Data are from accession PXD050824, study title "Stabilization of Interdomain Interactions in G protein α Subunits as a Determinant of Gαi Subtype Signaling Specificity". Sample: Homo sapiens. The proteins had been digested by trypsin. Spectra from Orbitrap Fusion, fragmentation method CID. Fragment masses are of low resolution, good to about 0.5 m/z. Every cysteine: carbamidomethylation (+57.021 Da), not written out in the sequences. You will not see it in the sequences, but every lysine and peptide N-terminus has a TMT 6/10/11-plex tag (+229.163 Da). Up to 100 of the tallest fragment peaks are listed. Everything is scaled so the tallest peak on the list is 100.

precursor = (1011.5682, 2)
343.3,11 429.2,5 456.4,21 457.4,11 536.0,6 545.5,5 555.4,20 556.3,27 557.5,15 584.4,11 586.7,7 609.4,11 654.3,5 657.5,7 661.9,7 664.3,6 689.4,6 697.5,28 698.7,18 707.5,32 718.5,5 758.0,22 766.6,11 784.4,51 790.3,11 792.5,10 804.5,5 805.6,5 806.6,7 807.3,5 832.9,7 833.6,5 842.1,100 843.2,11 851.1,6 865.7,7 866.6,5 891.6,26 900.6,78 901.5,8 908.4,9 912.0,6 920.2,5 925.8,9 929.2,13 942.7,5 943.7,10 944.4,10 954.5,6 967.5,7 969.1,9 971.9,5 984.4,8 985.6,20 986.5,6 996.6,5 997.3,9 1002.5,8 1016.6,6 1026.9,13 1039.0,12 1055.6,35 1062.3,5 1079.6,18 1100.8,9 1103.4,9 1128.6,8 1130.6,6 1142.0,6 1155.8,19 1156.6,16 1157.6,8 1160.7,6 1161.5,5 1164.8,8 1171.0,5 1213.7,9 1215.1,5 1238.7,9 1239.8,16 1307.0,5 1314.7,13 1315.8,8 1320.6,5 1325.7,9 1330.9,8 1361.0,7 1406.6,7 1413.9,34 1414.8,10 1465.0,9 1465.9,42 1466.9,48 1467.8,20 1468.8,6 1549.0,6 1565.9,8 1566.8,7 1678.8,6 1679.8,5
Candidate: LLQISPSSGTTVTSVVGF - 0.99
Molecular formula: C88[13C]4H153N20[15N]O29 | Calculated monoisotopic mass: 2021.1248 Da | Intensity explained: 24% | Cleavages seen: 9 of 17 | Taxon: Homo sapiens | Neutral mass: 2021.122 Da
Fragment assignments:
- 343.3: b1
- 456.4: b2
- 556.3: a3
- 584.4: b3
- 609.4: y6
- 697.5: b4
- 766.6: b5-H2O
- 784.4: b5
- 967.5: y10
- 1055.6: b8
- 1213.7: b10
- 1238.7: y13
- 1314.7: b11
- 1315.8: b11 isotope
- 1325.7: y14
- 1413.9: b12
- 1414.8: b12 isotope